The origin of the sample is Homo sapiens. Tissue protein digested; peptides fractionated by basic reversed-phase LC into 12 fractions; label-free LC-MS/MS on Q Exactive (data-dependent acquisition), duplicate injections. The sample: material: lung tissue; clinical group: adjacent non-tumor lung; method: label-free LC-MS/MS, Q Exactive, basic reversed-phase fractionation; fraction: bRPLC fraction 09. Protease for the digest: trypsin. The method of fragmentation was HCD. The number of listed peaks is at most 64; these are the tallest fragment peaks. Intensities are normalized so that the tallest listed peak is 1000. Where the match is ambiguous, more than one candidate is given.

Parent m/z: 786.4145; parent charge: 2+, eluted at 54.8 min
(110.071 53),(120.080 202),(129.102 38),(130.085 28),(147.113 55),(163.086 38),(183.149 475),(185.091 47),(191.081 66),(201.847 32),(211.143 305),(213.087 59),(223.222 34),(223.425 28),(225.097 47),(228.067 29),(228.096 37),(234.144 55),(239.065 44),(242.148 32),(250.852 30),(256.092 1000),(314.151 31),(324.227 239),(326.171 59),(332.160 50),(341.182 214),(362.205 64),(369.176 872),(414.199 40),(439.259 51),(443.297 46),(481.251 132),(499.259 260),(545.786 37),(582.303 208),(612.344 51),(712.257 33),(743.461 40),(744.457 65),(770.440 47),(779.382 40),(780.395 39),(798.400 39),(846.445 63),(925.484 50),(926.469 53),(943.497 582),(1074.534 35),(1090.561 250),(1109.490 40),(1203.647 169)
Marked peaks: {"147.113": "y1 +K", "362.205": "y3 +SQ", "499.259": "y4 +H", "612.344": "y5 +I", "846.445": "y7 +SF", "943.497": "y8 +P", "1090.561": "y9 +F", "545.786": "y9++", "1203.647": "y10 +L", "256.092": "b2 +[Carbamyl]-DP", "369.176": "b3 +I", "129.102": "y1-H2O", "130.085": "y1-NH3", "481.251": "y4-H2O", "925.484": "y8-H2O", "926.469": "y8-NH3", "228.096": "a2", "341.182": "a3", "183.149": "PI-CO internal", "185.091": "PS internal", "211.143": "PI internal", "225.097": "HS internal", "314.151": "FPS-H2O internal", "324.227": "PIL internal", "332.160": "FPS internal", "582.303": "PSFIH internal", "110.071": "imm. H", "120.080": "imm. F"}
Proposed peptides: {"[Carbamyl]-DPILFPSFIHSQK": 0.99}
Modifications: carbamylation on the N-terminus
Intensity explained: 85%
Organism: Homo sapiens
Order not shown by the fragments: D1-P2, S7-F8, S11-Q12